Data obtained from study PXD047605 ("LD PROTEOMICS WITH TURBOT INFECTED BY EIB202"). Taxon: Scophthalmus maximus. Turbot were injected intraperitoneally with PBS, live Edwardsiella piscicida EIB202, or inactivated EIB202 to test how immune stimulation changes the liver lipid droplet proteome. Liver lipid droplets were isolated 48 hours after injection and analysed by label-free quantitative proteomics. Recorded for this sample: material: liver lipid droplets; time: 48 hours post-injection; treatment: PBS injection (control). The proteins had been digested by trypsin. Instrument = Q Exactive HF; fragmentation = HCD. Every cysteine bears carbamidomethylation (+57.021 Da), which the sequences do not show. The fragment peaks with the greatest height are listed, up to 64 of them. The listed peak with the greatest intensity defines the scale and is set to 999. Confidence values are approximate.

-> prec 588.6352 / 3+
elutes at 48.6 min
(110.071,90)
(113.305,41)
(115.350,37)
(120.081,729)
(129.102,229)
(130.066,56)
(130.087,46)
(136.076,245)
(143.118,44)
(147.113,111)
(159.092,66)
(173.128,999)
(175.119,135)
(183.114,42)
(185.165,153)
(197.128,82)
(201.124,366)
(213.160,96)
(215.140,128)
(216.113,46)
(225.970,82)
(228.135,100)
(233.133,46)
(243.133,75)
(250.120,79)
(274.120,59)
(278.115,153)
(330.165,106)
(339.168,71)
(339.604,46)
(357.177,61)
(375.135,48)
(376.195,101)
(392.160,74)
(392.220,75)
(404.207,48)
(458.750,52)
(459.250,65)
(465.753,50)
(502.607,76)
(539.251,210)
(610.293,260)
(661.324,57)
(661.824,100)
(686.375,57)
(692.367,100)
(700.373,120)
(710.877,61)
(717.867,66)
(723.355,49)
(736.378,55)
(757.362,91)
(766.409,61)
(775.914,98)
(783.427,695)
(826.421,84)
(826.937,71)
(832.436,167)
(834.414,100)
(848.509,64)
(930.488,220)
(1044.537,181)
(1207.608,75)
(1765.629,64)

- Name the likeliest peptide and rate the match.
  SIEINYNFPVQHFR
Match confidence: very high, 99%

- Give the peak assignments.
    110.071 imm(H)
  120.081 imm(F)
  136.076 imm(Y)
  173.128 a2
  175.119 y1
  183.114 b2-18
  197.128 int(PV)
  201.124 b2
  215.140 int(IE-28)
  228.135 int(IN)
  243.133 int(IE)
  250.120 int(NY-28)
  278.115 int(NY)
  330.165 b3
  339.168 int(EIN-18)
  357.177 int(EIN)
  392.160 int(NYN)
  392.220 y6^2
  459.250 y3
  465.753 y7^2
  661.324 y10^2
  686.375 y5
  717.867 y11^2
  766.409 y6-17
  783.427 y6
  834.414 b7
  930.488 y7
  1044.537 y8
  1207.608 y9

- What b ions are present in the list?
  b2, b3 and b7.

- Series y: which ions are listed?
  y1, y3, y5, y6, y7, y8, y9, y10 and y11.

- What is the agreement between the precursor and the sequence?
  Error +2.6 ppm vs. calculated m/z 588.6336.

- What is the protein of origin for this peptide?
  Cell cycle control protein (SMAX5B_018365, A0A2U9CCG1), residues 286 to 299.